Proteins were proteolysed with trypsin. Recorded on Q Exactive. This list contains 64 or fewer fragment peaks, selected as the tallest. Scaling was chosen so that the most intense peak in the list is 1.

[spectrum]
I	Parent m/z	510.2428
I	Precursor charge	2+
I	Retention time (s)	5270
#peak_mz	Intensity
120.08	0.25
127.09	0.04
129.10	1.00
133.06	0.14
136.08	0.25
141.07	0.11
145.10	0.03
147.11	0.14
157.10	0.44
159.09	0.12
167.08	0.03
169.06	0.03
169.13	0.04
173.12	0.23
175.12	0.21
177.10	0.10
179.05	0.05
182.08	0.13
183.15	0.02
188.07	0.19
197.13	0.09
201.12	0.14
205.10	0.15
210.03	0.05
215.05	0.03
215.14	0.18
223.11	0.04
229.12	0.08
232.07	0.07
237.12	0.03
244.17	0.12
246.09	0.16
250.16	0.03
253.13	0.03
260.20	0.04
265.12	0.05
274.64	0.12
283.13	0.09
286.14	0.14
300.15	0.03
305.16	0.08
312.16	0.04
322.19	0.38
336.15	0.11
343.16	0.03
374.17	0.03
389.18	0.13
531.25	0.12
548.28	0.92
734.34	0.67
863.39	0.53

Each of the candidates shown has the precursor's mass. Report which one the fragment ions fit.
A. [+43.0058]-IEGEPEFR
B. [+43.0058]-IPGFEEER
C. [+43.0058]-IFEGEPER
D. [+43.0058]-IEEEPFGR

[+43.0058]-IEGEPEFR, choice A. Compare the matched b and y ions: 9 for A, 3 for B, 3 for C and 5 for D.

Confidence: probable, 90%
Annotated peaks:
120.08 immonium F
129.10 a1
157.10 b1
175.12 y1
274.64 y4²⁺
286.14 b2
305.16 y2-NH3
322.19 y2
343.16 b3
374.17 int PEF
531.25 y4-NH3
548.28 y4
734.34 y6
863.39 y7